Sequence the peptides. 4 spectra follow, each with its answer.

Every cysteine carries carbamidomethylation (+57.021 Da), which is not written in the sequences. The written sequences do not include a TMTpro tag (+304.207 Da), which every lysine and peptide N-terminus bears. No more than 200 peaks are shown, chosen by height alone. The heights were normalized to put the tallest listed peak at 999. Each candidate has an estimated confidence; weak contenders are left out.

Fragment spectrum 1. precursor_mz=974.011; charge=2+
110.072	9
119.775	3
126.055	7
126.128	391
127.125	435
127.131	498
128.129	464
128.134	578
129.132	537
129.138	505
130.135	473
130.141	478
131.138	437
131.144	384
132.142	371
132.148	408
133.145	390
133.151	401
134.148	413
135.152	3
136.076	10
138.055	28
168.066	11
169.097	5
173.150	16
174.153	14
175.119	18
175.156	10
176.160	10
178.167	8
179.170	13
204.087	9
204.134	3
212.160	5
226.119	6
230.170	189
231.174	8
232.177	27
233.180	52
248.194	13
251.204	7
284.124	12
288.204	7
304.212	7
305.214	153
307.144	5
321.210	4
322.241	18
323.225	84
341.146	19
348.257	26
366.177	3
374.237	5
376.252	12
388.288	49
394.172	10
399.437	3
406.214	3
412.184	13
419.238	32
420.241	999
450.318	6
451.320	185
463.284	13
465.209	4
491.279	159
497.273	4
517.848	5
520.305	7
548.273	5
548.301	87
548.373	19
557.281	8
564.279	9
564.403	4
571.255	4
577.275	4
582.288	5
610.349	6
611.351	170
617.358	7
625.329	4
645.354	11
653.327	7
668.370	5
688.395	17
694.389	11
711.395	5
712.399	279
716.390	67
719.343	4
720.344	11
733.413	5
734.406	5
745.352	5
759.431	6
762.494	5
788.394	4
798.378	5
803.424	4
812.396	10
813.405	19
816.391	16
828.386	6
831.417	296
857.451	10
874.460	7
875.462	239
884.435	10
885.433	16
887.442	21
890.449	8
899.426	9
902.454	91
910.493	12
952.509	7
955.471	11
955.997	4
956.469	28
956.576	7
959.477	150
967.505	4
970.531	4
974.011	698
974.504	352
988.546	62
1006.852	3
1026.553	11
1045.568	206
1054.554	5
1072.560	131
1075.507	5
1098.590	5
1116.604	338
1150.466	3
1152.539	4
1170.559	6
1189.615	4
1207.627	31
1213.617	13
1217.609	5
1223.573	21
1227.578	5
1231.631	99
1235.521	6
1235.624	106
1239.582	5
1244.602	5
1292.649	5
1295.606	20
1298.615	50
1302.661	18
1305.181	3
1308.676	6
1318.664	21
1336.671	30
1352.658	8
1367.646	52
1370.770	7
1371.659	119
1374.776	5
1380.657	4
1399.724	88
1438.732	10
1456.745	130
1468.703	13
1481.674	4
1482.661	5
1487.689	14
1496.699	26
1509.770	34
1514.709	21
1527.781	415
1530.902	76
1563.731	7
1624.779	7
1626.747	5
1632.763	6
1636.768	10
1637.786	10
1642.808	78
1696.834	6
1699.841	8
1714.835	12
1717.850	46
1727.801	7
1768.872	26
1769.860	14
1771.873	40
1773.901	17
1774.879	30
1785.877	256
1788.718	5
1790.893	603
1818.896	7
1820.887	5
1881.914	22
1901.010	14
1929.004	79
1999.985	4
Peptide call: N(deam)AGPADAGLYTCK (confident, 99%)
Formula: C72[13C]14H137N17[15N]4O27S | Calculated mass: 1946.0065 Da | Explained intensity: 82% | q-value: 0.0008 | Protein: Titin (TTN, A0A9F5I8Y1) | Position in protein: 7862-7874
Labelled peaks:
420.241	b1
974.011	precursor++
128.134	tag reporter
129.132	tag reporter
129.138	tag reporter
127.131	tag reporter
130.141	tag reporter
130.135	tag reporter
128.129	tag reporter
131.138	tag reporter
127.125	tag reporter
1527.781	y12
134.148	tag reporter
132.148	tag reporter
133.151	tag reporter
126.128	tag reporter
133.145	tag reporter
131.144	tag reporter
132.142	tag reporter
974.504	precursor++ 13C
1116.604	y7
831.417	b6
712.399	y3
875.462	y4
1045.568	y6
451.320	y1
611.351	y2
491.279	b2
305.214	whole tag
959.477	b8
1072.560	b9
1456.745	y11
1235.624	b10
1231.631	y8
902.454	b7
1399.724	y10
548.301	b3
716.390	b5
988.546	y5
1509.770	y12-H2O
1207.627	a10
1336.671	b11
1496.699	b12
1318.664	b11-H2O
813.405	b6-H2O
341.146	internal-GPAD
1302.661	y9
688.395	a5
885.433	b7-NH3
463.284	a2
1468.703	a12
412.184	internal-PADAG
1213.617	y8-H2O
284.124	internal-PAD
645.354	b4
694.389	y3-H2O
136.076	immonium Y
857.451	y4-H2O
1438.732	y11-H2O
617.358	a4
874.460	a7
520.305	a3
1308.676	a11
226.119	internal-AGP
1217.609	b10-H2O
1054.554	b9-H2O
1098.590	y7-H2O
169.097	internal-PA
970.531	y5-H2O
803.424	a6
135.152	tag reporter

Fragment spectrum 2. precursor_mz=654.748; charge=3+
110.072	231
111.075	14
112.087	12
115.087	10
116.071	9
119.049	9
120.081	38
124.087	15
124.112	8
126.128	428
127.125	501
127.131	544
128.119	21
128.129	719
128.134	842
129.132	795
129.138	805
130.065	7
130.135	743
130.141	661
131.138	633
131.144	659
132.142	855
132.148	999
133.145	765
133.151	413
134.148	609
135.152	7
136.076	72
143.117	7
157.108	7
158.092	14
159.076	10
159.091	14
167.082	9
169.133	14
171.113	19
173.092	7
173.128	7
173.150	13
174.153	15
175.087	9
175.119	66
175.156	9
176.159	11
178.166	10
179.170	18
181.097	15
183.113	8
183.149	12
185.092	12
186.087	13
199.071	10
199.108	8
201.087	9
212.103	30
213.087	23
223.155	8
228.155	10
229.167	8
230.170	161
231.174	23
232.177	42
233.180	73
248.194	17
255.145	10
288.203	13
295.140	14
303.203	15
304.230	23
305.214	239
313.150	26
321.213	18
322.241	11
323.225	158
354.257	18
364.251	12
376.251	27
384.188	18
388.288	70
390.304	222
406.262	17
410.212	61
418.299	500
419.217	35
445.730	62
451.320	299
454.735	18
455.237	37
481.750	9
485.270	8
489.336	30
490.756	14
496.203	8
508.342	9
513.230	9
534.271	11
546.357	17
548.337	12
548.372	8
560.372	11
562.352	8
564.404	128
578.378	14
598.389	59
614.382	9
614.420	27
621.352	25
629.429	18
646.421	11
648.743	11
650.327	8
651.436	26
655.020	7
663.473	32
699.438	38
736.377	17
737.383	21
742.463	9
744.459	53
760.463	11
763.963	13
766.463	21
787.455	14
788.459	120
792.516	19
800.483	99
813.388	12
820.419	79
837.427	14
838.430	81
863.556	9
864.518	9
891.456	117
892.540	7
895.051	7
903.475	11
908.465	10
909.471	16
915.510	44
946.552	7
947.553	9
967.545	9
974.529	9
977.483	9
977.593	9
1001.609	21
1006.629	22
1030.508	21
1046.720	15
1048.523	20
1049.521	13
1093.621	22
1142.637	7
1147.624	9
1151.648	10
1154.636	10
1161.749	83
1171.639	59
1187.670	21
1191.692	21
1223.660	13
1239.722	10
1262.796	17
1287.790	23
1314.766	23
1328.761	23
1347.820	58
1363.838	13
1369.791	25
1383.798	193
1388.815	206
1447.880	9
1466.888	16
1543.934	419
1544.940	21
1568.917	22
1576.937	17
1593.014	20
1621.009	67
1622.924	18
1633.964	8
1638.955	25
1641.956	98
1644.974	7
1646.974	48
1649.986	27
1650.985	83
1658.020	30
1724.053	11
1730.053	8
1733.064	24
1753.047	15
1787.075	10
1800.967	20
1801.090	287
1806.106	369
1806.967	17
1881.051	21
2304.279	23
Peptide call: IPVKDTTFK with an M+1 precursor (confident, 99%)
Formula: C73[13C]21H156N14[15N]6O23 | Calculated mass: 1960.2179 Da | Explained intensity: 73% | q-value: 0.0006 | Protein: Titin (TTN, A0A9F5I8Y1) | Position in protein: 13227-13235
Labelled peaks:
132.148	tag reporter
132.142	tag reporter
128.134	tag reporter
129.138	tag reporter
129.132	tag reporter
133.145	tag reporter
130.135	tag reporter
128.129	tag reporter
130.141	tag reporter
131.144	tag reporter
131.138	tag reporter
134.148	tag reporter
127.131	tag reporter
127.125	tag reporter
418.299	b1
126.128	tag reporter
1543.934	y8
133.151	tag reporter
451.320	y1
305.214	whole tag
390.304	a1
800.483	y4
1161.749	b5
598.389	y2
1347.820	y6
744.459	internal-PVKD
915.510	y5
699.438	y3
120.081	immonium F
614.420	b3
1544.940	y8 13C
629.429	internal-PVK
1262.796	b6
1046.720	b4
1363.838	b7
763.963	y8-NH3++
648.743	precursor-NH3+++
947.553	internal-PVKDTT 13C
946.552	internal-PVKDTT
135.152	tag reporter

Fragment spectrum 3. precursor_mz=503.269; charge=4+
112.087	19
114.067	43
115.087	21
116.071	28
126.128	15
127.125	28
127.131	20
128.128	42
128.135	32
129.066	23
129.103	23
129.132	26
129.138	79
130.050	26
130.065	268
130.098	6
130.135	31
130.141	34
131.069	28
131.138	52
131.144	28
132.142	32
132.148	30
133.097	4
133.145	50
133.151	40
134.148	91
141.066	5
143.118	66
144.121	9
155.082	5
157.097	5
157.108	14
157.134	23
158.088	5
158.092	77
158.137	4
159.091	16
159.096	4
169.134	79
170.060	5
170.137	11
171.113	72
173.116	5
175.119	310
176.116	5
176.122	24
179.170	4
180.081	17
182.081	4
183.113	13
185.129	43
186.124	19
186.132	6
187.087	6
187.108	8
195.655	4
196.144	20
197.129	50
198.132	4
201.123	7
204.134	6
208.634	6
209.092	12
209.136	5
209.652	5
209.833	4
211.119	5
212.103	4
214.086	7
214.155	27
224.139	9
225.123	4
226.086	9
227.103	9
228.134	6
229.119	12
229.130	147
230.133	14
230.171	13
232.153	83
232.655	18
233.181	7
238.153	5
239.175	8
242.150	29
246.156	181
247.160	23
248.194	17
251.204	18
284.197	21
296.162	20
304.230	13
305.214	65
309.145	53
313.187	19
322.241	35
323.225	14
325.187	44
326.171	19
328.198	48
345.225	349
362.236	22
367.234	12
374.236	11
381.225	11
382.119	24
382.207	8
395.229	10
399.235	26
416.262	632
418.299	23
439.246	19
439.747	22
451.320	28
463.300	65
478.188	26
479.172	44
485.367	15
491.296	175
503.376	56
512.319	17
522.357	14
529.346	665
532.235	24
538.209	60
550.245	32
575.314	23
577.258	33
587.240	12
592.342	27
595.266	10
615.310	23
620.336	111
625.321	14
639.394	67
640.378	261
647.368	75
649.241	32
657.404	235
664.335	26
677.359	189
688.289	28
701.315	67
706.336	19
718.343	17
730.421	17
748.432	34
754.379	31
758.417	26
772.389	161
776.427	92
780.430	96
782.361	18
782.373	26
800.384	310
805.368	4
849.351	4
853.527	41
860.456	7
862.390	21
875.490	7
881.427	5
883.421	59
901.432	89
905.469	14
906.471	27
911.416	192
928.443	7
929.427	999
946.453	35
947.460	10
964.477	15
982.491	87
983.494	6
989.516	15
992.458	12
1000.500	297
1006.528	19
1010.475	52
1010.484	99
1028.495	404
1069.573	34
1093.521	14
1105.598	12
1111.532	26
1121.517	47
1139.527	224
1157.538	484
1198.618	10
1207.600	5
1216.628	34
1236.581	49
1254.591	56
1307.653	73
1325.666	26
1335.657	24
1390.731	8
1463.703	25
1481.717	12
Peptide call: WEGVEVEPVQLAVAR with an aluminium ion in place of three protons (+23.958 Da); the site is not settled (fairly confident, 90%)
Labelled peaks:
529.346	y5
416.262	y4
1157.538	b7
345.225	y3
175.119	y1
640.378	y6-NH3
657.404	y6
1139.527	b7-H2O
677.359	b3
246.156	y2
491.296	b1
229.130	y2-NH3
620.336	b2
776.427	b4
134.148	tag reporter
129.138	tag reporter
169.134	internal-PV-CO
158.092	y1-NH3
171.113	internal-AV
143.118	internal-AV-CO
463.300	a1
305.214	whole tag
1254.591	b8
131.138	tag reporter
133.145	tag reporter
197.129	internal-PV
1236.581	b8-H2O
328.198	y3-NH3
479.172	internal-EVE(al)P
325.187	internal-PVQ
185.129	internal-LA
128.128	tag reporter
853.527	y8
133.151	tag reporter
130.141	tag reporter
748.432	a4
1216.628	y11-H2O
128.135	tag reporter
132.142	tag reporter
130.135	tag reporter
132.148	tag reporter
242.150	internal-QL
131.144	tag reporter
127.125	tag reporter
592.342	a2
214.155	internal-QL-CO
129.132	tag reporter
478.188	internal-E(al)PVQ
758.417	b4-H2O
399.235	y4-NH3
1463.703	b10-H2O
176.122	y1 13C
382.119	internal-EVE(al)
1335.657	b9-H2O
157.134	internal-LA-CO
129.103	internal-GV-CO
247.160	y2 13C
284.197	internal-LAV
127.131	tag reporter
313.187	internal-QLA
112.087	immonium R-NH3
1006.528	y9
512.319	y5-NH3
159.091	immonium W
126.128	tag reporter
230.133	y2-NH3 13C
905.469	b5
157.108	y1-H2O
1105.598	y10
229.119	internal-VE
1481.717	b10
170.137	internal-PV-CO 13C
144.121	internal-AV-CO 13C
1390.731	y13
201.123	internal-VE-CO
208.634	y4++
186.132	internal-LA 13C
228.134	internal-VQ
173.116	y3++
157.097	internal-GV
158.137	internal-LA-CO 13C
198.132	internal-PV 13C
159.096	y1-NH3 13C

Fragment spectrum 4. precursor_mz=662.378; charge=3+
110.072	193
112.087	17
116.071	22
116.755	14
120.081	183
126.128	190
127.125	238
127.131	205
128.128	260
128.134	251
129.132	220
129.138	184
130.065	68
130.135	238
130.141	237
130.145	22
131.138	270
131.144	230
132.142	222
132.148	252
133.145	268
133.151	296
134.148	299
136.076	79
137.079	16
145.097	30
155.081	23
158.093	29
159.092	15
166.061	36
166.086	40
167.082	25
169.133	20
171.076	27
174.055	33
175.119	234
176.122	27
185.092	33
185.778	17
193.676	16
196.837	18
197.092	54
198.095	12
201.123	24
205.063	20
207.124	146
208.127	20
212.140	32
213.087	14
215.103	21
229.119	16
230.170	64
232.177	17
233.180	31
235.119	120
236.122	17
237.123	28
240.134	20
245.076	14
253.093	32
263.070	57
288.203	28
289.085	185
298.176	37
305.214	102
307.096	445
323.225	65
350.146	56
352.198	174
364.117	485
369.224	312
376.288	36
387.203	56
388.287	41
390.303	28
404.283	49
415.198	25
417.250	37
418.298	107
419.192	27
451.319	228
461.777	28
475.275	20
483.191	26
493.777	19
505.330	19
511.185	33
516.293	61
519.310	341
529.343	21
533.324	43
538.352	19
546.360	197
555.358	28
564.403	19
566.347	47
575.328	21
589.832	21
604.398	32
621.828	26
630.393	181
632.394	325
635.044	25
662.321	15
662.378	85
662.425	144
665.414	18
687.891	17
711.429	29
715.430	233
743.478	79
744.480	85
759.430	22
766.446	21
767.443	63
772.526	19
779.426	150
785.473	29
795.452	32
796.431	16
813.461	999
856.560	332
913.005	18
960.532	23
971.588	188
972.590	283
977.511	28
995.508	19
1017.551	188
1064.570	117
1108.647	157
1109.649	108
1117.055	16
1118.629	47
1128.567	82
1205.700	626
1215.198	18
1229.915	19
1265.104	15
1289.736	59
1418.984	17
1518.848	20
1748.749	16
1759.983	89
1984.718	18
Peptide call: VDLM(ox)PHDLITQLLR with an M+1 precursor (confident, 99%)
Formula: C82[13C]7H151N21[15N]2O25S | Calculated mass: 1983.1148 Da | Explained intensity: 55% | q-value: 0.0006 | Protein: Gamma-tubulin complex component (TUBGCP2, A0A9F2WAP5) | Position in protein: 580-593
Labelled peaks:
1205.700	y10
519.310	b2
856.560	y7
632.394	b3
134.148	tag reporter
133.151	tag reporter
972.590	y8 13C
131.138	tag reporter
133.145	tag reporter
128.128	tag reporter
132.148	tag reporter
128.134	tag reporter
130.135	tag reporter
127.125	tag reporter
130.141	tag reporter
175.119	y1
715.430	b4-CH4SO
131.144	tag reporter
132.142	tag reporter
129.132	tag reporter
127.131	tag reporter
110.072	immonium H
126.128	tag reporter
971.588	y8
129.138	tag reporter
630.393	y5
1108.647	y9
779.426	b4
1064.570	b7-CH4SO
1109.649	y9 13C
305.214	whole tag
744.480	y6 13C
1128.567	b7
743.478	y6
350.146	internal-PHD
404.283	b1
376.288	a1
604.398	a3
158.093	y1-NH3
288.203	y2
176.122	y1 13C
130.145	tag reporter
529.343	y4
112.087	immonium R-NH3

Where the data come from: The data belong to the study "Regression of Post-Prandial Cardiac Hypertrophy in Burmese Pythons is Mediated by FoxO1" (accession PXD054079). Species sampled: Python bivittatus. Protease: trypsin. The experiment used Q Exactive HF-X as its mass spectrometer. Fragments with a clear isotope pattern were recalculated as singly charged ions.